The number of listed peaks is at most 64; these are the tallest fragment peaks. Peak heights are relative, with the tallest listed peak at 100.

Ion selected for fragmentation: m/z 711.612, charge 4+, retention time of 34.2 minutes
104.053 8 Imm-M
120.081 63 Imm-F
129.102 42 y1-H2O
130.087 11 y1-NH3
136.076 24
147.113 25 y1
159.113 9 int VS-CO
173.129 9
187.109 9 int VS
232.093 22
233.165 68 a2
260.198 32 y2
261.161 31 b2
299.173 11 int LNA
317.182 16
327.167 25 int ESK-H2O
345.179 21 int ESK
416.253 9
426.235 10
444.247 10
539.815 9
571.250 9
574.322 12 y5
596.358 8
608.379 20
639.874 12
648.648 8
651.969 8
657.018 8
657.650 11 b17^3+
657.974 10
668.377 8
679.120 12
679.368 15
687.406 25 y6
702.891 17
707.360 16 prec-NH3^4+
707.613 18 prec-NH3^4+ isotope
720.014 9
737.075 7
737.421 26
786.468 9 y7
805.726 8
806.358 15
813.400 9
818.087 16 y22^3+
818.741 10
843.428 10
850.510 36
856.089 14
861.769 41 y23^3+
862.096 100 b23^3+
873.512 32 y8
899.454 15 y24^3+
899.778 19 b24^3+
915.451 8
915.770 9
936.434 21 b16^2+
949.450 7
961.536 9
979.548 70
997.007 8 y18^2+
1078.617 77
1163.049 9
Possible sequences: {"FLMDESKDVNINIGEKVSVLNAEIK with a potassium ion in place of a proton (+37.956 Da); the site is not settled": 0.40, "none of these": 0.60}
Measured neutral mass: 2842.419 Da

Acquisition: The study's record names Nitratidesulfovibrio vulgaris str. Hildenborough and Methanococcus maripaludis S2. Experimental condition: treatment: monoculture; material: whole cells; medium: CCMA medium, anaerobic, 37 °C; time: stationary phase. Proteins were digested with trypsin. Mass spectrometer Orbitrap Exploris 480, fragmentation HCD.